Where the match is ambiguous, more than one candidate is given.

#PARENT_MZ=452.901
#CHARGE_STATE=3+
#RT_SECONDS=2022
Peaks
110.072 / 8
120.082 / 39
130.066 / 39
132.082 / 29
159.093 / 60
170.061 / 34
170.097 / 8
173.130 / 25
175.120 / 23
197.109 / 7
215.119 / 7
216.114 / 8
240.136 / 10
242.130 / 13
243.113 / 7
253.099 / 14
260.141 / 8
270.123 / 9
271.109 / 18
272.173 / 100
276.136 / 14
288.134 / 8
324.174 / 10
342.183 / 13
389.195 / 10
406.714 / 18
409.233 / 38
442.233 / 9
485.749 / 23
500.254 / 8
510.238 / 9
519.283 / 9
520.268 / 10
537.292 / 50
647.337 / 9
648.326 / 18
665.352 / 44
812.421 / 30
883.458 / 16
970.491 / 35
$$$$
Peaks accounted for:
| m/z | ion |
|---|---|
| 272.173 | y(2) |
| 159.093 | immonium W |
| 537.292 | y(4) |
| 665.352 | y(5) |
| 120.082 | immonium F |
| 409.233 | y(3) |
| 970.491 | y(8) |
| 812.421 | y(6) |
| 175.120 | y(1) |
| 485.749 | y(8)++ |
| 648.326 | y(5)-NH3 |
| 406.714 | y(6)++ |
| 883.458 | y(7) |
| 276.136 | internal FQ |
| 520.268 | y(4)-NH3 |
| 270.123 | b(2)-H2O |
| 519.283 | y(4)-H2O |
| 442.233 | y(7)++ |
| 260.141 | a(2) |
| 288.134 | b(2) |
| 110.072 | immonium H |
Proposed peptide: WTVSAFQQHPR
Reliability: 99%
Modifications: none | Molecular formula: C62H89N19O16 | Bonds covered: 9 of 10 | Precursor neutral mass: 1355.681 Da | Stretches of unproven order: W1-T2

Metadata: organism=Homo sapiens. Ions fragmented via HCD.